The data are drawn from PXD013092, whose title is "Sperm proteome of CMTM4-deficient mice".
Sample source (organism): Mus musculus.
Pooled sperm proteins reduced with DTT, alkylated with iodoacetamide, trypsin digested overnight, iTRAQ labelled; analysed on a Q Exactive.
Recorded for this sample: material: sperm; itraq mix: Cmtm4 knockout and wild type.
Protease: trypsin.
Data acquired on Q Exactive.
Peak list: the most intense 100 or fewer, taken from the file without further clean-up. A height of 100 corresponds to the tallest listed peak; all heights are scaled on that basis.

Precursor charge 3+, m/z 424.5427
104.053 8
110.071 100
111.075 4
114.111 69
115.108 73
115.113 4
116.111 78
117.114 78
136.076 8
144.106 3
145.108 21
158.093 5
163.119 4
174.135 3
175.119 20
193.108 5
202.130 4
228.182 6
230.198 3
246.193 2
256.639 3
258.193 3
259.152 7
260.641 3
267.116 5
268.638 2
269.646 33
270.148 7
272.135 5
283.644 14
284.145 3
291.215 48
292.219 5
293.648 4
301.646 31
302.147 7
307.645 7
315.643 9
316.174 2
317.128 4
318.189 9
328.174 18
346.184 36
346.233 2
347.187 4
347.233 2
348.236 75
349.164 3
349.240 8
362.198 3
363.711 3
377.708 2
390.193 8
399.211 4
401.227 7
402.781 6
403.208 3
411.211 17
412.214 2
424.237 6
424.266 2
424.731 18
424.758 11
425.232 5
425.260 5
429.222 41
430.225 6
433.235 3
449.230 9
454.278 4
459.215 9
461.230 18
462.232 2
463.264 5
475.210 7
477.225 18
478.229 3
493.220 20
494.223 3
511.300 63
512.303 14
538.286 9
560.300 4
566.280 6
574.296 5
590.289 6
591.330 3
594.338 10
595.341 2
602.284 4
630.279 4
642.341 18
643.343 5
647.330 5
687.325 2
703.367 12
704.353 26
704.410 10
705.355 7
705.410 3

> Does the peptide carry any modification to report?
Yes, the following: an iTRAQ 4-plex tag on the N-terminus, oxidation on M4 and an iTRAQ 4-plex tag on K9.

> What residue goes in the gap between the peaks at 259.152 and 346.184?
It works out to 87.032, which fits serine (S) (residue mass 87.032).

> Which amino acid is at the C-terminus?
That is lysine (K).

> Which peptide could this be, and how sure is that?
[+144.1021]-GGSM[+15.9949]HMYGK[+144.1021]
How sure: very high, 98%
Also possible: nothing close

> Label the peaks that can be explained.
ion	m/z
imm(M)	104.053
imm(H)	110.071
imm(H) M+1	111.075
reporter	114.111
reporter	115.108
reporter	115.113
reporter	116.111
reporter	117.114
imm(Y)	136.076
intact tag	145.108
a1	174.135
b1	202.130
b2	259.152
y1	291.215
y1 M+1	292.219
b5²⁺	315.643
a3	318.189
b3-H2O	328.174
b3	346.184
b3 M+1	347.187
y2	348.236
y2 M+1	349.240
p-CH4SO³⁺	403.208
b4-CH4SO	429.222
b4-CH4SO M+1	430.225
b4-H2O	475.210
b4	493.220
b4 M+1	494.223
y3	511.300
y3 M+1	512.303
b5-CH4SO	566.280
a5	602.284
b5	630.279
y4	642.341
y4 M+1	643.343